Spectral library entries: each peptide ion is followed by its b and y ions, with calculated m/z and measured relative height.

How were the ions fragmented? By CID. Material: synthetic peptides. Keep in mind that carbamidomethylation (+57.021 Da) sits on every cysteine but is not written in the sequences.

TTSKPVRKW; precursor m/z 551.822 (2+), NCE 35
{203.103, 5} "b2"
{205.097, 6} "y1"
{258.145, 3} "b5++"
{290.135, 1} "b3"
{333.192, 4} "y2"
{343.211, 3} "y5++"
{385.730, 3} "b7++"
{407.258, 12} "y6++"
{418.230, 3} "b4"
{449.777, 59} "b8++"
{450.774, 44} "y7++"
{489.293, 10} "y3"
{501.298, 37} "y8++"
{515.282, 11} "b5"
{588.362, 4} "y4"
{614.351, 2} "b6"
{685.414, 100} "y5"
{770.452, 5} "b7"
{813.509, 6} "y6"
{898.547, 5} "b8"
{900.541, 14} "y7"

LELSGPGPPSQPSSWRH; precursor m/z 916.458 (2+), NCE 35
{312.178, 5} "y2"
{356.218, 1} "b3"
{443.250, 1} "b4"
{498.257, 6} "y3"
{500.271, 1} "b5"
{541.262, 3} "y9++"
{585.289, 7} "y4"
{589.789, 34} "y10++"
{597.324, 1} "b6"
{618.299, 10} "y11++"
{654.346, 6} "b7"
{666.826, 63} "y12++"
{672.321, 5} "y5"
{695.337, 47} "y13++"
{738.853, 33} "y14++"
{751.398, 7} "b8"
{769.374, 100} "y6"
{795.395, 62} "y15++"
{838.923, 13} "b16++"
{848.451, 3} "b9"
{859.916, 6} "y16++"
{897.433, 12} "y7"
{935.483, 2} "b10"
{984.465, 6} "y8"
{1063.542, 21} "b11"
{1081.517, 16} "y9"
{1160.595, 3} "b12"
{1178.570, 54} "y10"
{1235.592, 11} "y11"
{1247.627, 2} "b13"
{1332.644, 22} "y12"
{1334.659, 3} "b14"
{1389.666, 10} "y13"
{1476.698, 5} "y14"
{1520.738, 3} "b15"
{1589.782, 1} "y15"
{1676.839, 13} "b16"
{1718.824, 1} "y16"

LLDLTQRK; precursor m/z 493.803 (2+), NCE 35
{147.113, 1} "y1"
{227.175, 22} "b2"
{266.664, 2} "y4++"
{303.214, 7} "y2"
{323.206, 18} "y5++"
{342.202, 46} "b3"
{380.719, 78} "y6++"
{420.751, 2} "b7++"
{431.272, 16} "y3"
{437.261, 50} "y7++"
{455.286, 4} "b4"
{532.320, 44} "y4"
{556.334, 2} "b5"
{645.404, 46} "y5"
{684.393, 1} "b6"
{760.431, 100} "y6"
{840.494, 13} "b7"
{873.515, 3} "y7"

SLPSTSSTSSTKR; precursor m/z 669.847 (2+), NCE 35
{201.123, 1} "b2"
{298.176, 1} "b3"
{303.214, 1} "y2"
{340.190, 1} "y6++"
{383.706, 1} "y7++"
{385.208, 1} "b4"
{404.262, 1} "y3"
{427.222, 1} "y8++"
{477.746, 1} "y9++"
{486.256, 1} "b5"
{491.294, 1} "y4"
{521.262, 1} "y10++"
{569.789, 100} "y11++"
{573.288, 1} "b6"
{578.326, 2} "y5"
{626.331, 1} "y12++"
{679.373, 2} "y6"
{761.368, 1} "b8"
{766.405, 3} "y7"
{848.400, 1} "b9"
{853.437, 4} "y8"
{935.432, 1} "b10"
{954.485, 2} "y9"
{1036.479, 1} "b11"
{1041.517, 2} "y10"
{1138.570, 6} "y11"
{1164.574, 1} "b12"

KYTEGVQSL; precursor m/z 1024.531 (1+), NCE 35
{292.166, 2} "b2"
{347.193, 5} "y3"
{393.213, 5} "b3"
{446.261, 1} "y4"
{503.282, 3} "y5"
{522.256, 33} "b4"
{579.277, 8} "b5"
{632.325, 15} "y6"
{678.346, 100} "b6"
{733.373, 21} "y7"
{806.404, 80} "b7"
{893.436, 65} "b8"
{896.436, 24} "y8"

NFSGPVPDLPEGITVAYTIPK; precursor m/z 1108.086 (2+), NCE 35
{357.250, 2} "y3"
{406.172, 1} "b4"
{458.297, 1} "y4"
{503.225, 1} "b5"
{596.335, 3} "y11++"
{602.293, 7} "b6"
{621.361, 1} "y5"
{644.861, 2} "y12++"
{692.398, 8} "y6"
{699.346, 2} "b7"
{701.403, 2} "y13++"
{758.917, 1} "y14++"
{791.466, 6} "y7"
{807.443, 7} "y15++"
{814.373, 6} "b8"
{856.977, 1} "y16++"
{892.514, 6} "y8"
{905.503, 13} "y17++"
{927.457, 16} "b9"
{934.014, 29} "y18++"
{977.530, 17} "y19++"
{1051.064, 8} "y20++"
{1062.619, 9} "y10"
{1153.552, 10} "b11"
{1288.715, 42} "y12"
{1323.658, 5} "b13"
{1401.799, 9} "y13"
{1424.706, 2} "b14"
{1516.826, 6} "y14"
{1523.774, 5} "b15"
{1594.811, 5} "b16"
{1613.879, 100} "y15"
{1757.875, 1} "b17"
{1810.000, 3} "y17"
{1867.021, 4} "y18"
{1954.053, 9} "y19"
{1972.006, 13} "b19"

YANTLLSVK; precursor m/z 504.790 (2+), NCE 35
{147.113, 1} "y1"
{235.108, 33} "b2"
{246.181, 2} "y2"
{333.213, 23} "y3"
{349.151, 7} "b3"
{387.740, 2} "y7++"
{423.258, 1} "y8++"
{446.297, 21} "y4"
{450.198, 6} "b4"
{559.381, 17} "y5"
{563.282, 7} "b5"
{660.429, 23} "y6"
{676.366, 7} "b6"
{763.398, 1} "b7"
{774.472, 100} "y7"
{845.509, 16} "y8"
{862.467, 1} "b8"

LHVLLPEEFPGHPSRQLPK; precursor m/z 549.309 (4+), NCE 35
{179.128, 1} "y3++"
{232.155, 1} "b4++"
{243.158, 1} "y4++"
{243.485, 1} "y6+++"
{244.166, 4} "y2"
{251.150, 7} "b2"
{288.697, 1} "b5++"
{321.208, 1} "y5++"
{321.523, 1} "y8+++"
{337.223, 8} "b6++"
{340.530, 1} "y9+++"
{350.219, 5} "b3"
{357.250, 2} "y3"
{372.881, 38} "y10+++"
{401.745, 10} "b7++"
{413.251, 4} "y7++"
{421.903, 34} "y11+++"
{457.247, 3} "b12+++"
{463.303, 11} "b4"
{464.918, 4} "y12+++"
{466.266, 23} "b8++"
{481.780, 5} "y8++"
{485.308, 2} "y4"
{510.291, 11} "y9++"
{540.283, 100} "y14+++"
{558.817, 76} "y10++"
{570.642, 1} "b15+++"
{576.387, 61} "b5"
{588.327, 4} "b10++"
{613.328, 1} "b16+++"
{615.672, 2} "y16+++"
{632.352, 54} "y11++"
{641.409, 1} "y5"
{648.695, 11} "y17+++"
{651.023, 10} "b17+++"
{673.440, 2} "b6"
{683.374, 3} "b18+++"
{685.367, 2} "b12++"
{694.381, 7} "y18+++"
{696.873, 54} "y12++"
{728.441, 1} "y6"
{733.893, 1} "b13++"
{761.394, 15} "y13++"
{777.409, 1} "b14++"
{802.482, 8} "b7"
{809.920, 23} "y14++"
{825.494, 5} "y7"
{855.460, 1} "b15++"
{866.462, 2} "y15++"
{919.489, 1} "b16++"
{931.525, 22} "b8"
{962.553, 1} "y8"
{976.031, 1} "b17++"
{1019.574, 1} "y9"
{1078.593, 4} "b9"
{1232.667, 1} "b11"

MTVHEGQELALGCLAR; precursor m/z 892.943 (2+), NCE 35
{332.164, 2} "b3"
{359.240, 4} "y3"
{437.252, 2} "y8++"
{469.223, 8} "b4"
{513.240, 3} "b9++"
{519.271, 13} "y4"
{548.758, 12} "b10++"
{576.292, 34} "y5"
{594.314, 2} "y11++"
{598.265, 14} "b5"
{605.300, 4} "b11++"
{655.287, 12} "b6"
{689.376, 29} "y6"
{727.364, 100} "y13++"
{760.413, 26} "y7"
{770.368, 4} "b14++"
{783.345, 15} "b7"
{827.422, 12} "y15++"
{873.497, 30} "y8"
{912.388, 10} "b8"
{1002.540, 23} "y9"
{1025.472, 15} "b9"
{1096.509, 31} "b10"
{1130.599, 17} "y10"
{1187.620, 73} "y11"
{1209.593, 24} "b11"
{1266.615, 8} "b12"
{1316.663, 38} "y12"
{1426.645, 3} "b13"
{1453.722, 8} "y13"
{1539.729, 3} "b14"
{1552.790, 3} "y14"
{1610.766, 10} "b15"
{1653.838, 1} "y15"

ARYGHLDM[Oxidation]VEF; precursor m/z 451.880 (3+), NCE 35
{166.086, 12} "y1"
{196.108, 1} "b3++"
{228.146, 1} "b2"
{293.148, 1} "b5++"
{295.129, 1} "y2"
{391.209, 1} "b3"
{394.197, 1} "y3"
{407.204, 1} "b7++"
{448.230, 1} "b4"
{480.721, 1} "b8++"
{482.216, 1} "y8++"
{530.256, 10} "b9++"
{541.233, 1} "y4"
{563.747, 1} "y9++"
{585.289, 1} "b5"
{594.777, 100} "b10++"
{698.373, 1} "b6"
{813.400, 1} "b7"
{906.403, 1} "y7"
{960.436, 1} "b8"
{1059.504, 1} "b9"
{1126.487, 1} "y9"

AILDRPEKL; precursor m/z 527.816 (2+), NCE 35
{185.128, 29} "b2"
{260.197, 9} "y2"
{285.174, 1} "b5++"
{298.213, 6} "b3"
{321.700, 3} "y5++"
{333.700, 1} "b6++"
{379.214, 6} "y6++"
{389.239, 1} "y3"
{398.222, 1} "b7++"
{413.239, 17} "b4"
{435.756, 82} "y7++"
{462.269, 5} "b8++"
{486.292, 13} "y4"
{492.298, 19} "y8++"
{569.341, 17} "b5"
{642.393, 52} "y5"
{666.393, 1} "b6"
{757.420, 44} "y6"
{795.436, 27} "b7"
{870.504, 100} "y7"
{923.531, 7} "b8"
{983.588, 1} "y8"

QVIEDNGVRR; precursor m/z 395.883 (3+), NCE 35
{166.114, 2} "y2++"
{175.119, 20} "y1"
{228.134, 5} "b2"
{301.180, 86} "y5++"
{331.220, 2} "y2"
{341.218, 2} "b3"
{358.694, 42} "y6++"
{423.215, 96} "y7++"
{430.288, 1} "y3"
{470.261, 3} "b4"
{479.757, 100} "y8++"
{487.310, 2} "y4"
{506.265, 1} "b9++"
{529.291, 10} "y9++"
{585.288, 39} "b5"
{601.353, 5} "y5"
{699.331, 7} "b6"
{716.380, 1} "y6"
{756.352, 1} "b7"
{855.421, 1} "b8"

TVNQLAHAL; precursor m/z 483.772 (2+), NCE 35
{201.123, 28} "b2"
{203.139, 2} "y2"
{315.166, 3} "b3"
{340.198, 19} "y3"
{383.714, 23} "y7++"
{411.235, 26} "y4"
{418.225, 35} "b8++"
{433.248, 2} "y8++"
{443.225, 7} "b4"
{524.319, 14} "y5"
{556.309, 10} "b5"
{627.346, 8} "b6"
{652.378, 8} "y6"
{764.405, 5} "b7"
{766.421, 100} "y7"
{835.442, 7} "b8"
{865.489, 1} "y8"